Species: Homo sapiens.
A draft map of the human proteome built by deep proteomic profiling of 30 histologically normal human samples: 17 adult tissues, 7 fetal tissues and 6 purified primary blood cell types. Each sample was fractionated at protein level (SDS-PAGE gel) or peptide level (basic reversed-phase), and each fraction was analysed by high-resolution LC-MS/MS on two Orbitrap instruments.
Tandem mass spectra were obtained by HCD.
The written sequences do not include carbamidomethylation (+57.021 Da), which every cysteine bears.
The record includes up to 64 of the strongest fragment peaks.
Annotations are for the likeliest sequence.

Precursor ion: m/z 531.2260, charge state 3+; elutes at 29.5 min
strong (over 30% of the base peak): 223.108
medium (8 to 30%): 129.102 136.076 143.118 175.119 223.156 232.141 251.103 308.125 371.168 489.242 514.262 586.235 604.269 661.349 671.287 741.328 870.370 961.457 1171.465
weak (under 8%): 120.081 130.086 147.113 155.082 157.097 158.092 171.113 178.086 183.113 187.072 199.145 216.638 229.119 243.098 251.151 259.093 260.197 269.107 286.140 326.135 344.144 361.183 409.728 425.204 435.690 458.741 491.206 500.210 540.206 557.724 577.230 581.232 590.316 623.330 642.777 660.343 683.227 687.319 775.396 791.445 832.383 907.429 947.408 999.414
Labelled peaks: 175.119 y1, 232.141 y2, 361.183 y3, 489.242 y4, 604.269 y5, 741.328 y6, 371.168 y6^2+, 870.370 y7, 435.690 y7^2+, 999.414 y8, 500.210 y8^2+, 557.724 y9^2+, 1171.465 y10, 586.235 y10^2+, 642.777 y11^2+, 671.287 y12^2+, 251.103 b2, 308.125 b3, 158.092 y1-17, 491.206 y8-18^2+, 577.230 y10-18^2+, 223.108 a2, 143.118 int GI-28, 171.113 int GI, 187.072 int EG, 259.093 int EE, 286.140 int IGD, 136.076 imm Y
Leading candidate: SYGIGDEEHDQEGR
Probability: 99%
Mods: none
Chemical formula: C64H94N20O28
Monoisotopic mass: 1590.6546 Da
Bond coverage: 12 of 13
Precursor neutral mass: 1590.656 Da